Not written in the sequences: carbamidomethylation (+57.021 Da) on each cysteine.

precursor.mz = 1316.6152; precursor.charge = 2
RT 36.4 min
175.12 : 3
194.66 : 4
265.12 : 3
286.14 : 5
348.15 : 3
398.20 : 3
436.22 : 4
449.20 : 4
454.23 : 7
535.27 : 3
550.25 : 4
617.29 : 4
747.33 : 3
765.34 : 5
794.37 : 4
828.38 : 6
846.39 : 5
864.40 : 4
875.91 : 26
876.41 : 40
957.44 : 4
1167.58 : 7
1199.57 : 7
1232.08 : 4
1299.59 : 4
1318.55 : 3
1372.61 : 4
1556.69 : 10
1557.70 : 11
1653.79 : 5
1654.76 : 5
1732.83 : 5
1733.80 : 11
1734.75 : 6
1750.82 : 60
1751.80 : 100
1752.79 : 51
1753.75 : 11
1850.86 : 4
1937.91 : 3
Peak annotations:
- 175.12: y1+
- 535.27: y5+
- 794.37: y7+
- 957.44: y8+
- 1199.57: y10+
- 1556.69: y14+
- 1750.82: y16+
- 875.91: y16++
- 1733.80: y16-NH3+
- 286.14: b3-H2O+
- 449.20: b4-H2O+
- 550.25: b5-H2O+
- 765.34: b7-H2O+
- 864.40: b8-H2O+
- 876.41: y16++ 13C
- 1557.70: y14+ 13C
Likeliest peptide: TTTYTQSVPPGQGDLEYQMSTTAR, probability 0.90
Modifications: none | Molecular formula: C111H174N30O42S | Monoisotopic mass: 2631.2123 Da | Cleavages seen: 7 of 23 | Protein match: Junction plakoglobin (JUP, Q8SPJ1) | Protein positions: 58-81 | Species: Bos taurus | Stretches of unproven order: T1-V8, G11-D14, L15-E16, Q18-M19, S20-A23

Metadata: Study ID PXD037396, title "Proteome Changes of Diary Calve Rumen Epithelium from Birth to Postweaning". Sample organism: Bos taurus. The sample: strain: Holstein; material: rumen epithelium. Digestion: trypsin. The fragmentation method was HCD, and the measurements were made on Q Exactive HF.